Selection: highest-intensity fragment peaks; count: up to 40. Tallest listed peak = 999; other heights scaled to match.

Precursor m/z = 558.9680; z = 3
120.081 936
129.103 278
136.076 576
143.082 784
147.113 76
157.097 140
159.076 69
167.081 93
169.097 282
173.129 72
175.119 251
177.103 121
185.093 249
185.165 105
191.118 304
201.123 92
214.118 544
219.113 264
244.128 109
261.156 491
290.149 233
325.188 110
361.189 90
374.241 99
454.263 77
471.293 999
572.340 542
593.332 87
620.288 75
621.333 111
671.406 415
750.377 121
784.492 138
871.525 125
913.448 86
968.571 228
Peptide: AAAFAGMSPSIVTPLNK
Probability: 99%
Could also be: n/a
Mods: none | Elemental formula: C75H123N19O22S | Calculated monoisotopic mass: 1673.8811 Da | Error: +0.7 ppm | Cleavages seen: 13 of 16 | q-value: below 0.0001 | Precursor neutral mass: 1673.882 Da | Stretches of unproven order: A5-M7
Interpreted peaks: imm F at 120.081; y1-H2O at 129.103; b2 at 143.082; y1 at 147.113; internal SP-CO at 157.097; internal SP-H2O at 167.081; internal SI-CO at 173.129; internal SP at 185.093; internal AF-CO at 191.118; internal SI at 201.123; b3 at 214.118; internal AF at 219.113; y2-NH3 at 244.128; y2 at 261.156; internal AAF at 290.149; internal PLN at 325.188; b4 at 361.189; y3 at 374.241; y4-NH3 at 454.263; y4 at 471.293; y5 at 572.340; b7 at 620.288; y6 at 671.406; y7 at 784.492; y8 at 871.525; y9 at 968.571

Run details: Sample species: Microbacterium sp. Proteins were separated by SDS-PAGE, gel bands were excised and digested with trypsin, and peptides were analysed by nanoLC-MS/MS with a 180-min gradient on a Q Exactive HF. Conditions of this sample: strain: HG3. Protein cleavage by trypsin. Measured on Q Exactive HF.